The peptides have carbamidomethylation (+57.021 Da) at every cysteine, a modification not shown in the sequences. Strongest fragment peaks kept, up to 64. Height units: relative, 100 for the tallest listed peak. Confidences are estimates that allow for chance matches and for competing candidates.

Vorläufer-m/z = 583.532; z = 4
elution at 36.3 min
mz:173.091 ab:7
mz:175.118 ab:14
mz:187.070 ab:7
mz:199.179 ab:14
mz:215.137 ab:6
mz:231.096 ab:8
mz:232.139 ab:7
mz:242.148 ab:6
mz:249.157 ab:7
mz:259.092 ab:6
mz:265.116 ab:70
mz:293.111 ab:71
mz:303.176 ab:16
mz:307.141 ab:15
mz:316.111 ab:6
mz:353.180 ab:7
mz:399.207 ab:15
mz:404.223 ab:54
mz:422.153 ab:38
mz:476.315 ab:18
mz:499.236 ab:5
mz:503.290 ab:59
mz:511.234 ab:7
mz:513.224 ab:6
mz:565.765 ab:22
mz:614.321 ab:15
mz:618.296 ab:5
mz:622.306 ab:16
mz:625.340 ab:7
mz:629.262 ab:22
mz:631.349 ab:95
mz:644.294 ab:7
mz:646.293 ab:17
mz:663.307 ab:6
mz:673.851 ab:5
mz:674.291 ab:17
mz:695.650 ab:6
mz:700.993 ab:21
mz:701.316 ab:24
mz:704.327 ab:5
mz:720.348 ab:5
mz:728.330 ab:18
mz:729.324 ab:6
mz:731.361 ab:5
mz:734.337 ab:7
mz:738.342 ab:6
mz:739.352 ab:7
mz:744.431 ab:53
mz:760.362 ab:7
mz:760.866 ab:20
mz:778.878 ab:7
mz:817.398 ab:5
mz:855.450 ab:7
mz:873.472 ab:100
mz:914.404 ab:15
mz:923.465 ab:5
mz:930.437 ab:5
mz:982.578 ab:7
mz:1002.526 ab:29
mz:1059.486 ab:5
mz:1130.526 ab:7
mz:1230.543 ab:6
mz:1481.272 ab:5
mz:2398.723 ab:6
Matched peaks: 175.118 is y1 +R, 232.139 is y2 +G, 303.176 is y3 +A, 404.223 is y4 +T, 503.290 is y5 +V, 631.349 is y6 +Q, 744.431 is y7 +L, 873.472 is y8 +E, 1002.526 is y9 +E, 720.348 is y18 3+, 614.321 is y6-NH3, 173.091 is int TA, 231.096 is int EE-CO, 242.148 is int LQ, 259.092 is int EE, 265.116 is int YE-CO, 293.111 is int YE, 422.153 is int YEE
Top candidate: [+43.0058]-EAESWYQTKYEELQVTAGR
Certainty: 90%
Elemental formula: C102H151N27O36
Matched intensity: 59%
Bonds covered: 10 of 18

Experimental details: Biological source: Homo sapiens. Conditions of this sample: material: urine; method: MStern blot, Q Exactive, 75 min gradient, DDA. Fragmentation used: HCD.